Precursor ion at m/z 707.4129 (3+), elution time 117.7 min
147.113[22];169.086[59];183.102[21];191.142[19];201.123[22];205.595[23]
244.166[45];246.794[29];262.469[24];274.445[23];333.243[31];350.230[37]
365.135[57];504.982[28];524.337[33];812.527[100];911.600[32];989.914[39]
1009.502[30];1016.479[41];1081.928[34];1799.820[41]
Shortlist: {"ISPILNLEEEAVGAITILPK": "90%"}
Mods: none; Elemental formula: C97H166N22O30; Precursor error: +1.3 ppm; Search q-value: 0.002; Organism: Mus musculus; Neutral mass: 2119.217 Da; Residues whose order the peaks leave open: I1-S2, P3-L5, N6-A11, G13-L18
Labelled peaks: 147.113 y1 | 201.123 b2 | 244.166 y2 | 524.337 b5 | 812.527 y8 | 911.600 y9

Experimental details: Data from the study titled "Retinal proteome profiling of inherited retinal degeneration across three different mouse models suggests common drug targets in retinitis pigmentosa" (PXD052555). Sample species: Mus musculus. Enzyme used for proteolysis: trypsin. Instrument = Q Exactive; fragmentation = HCD.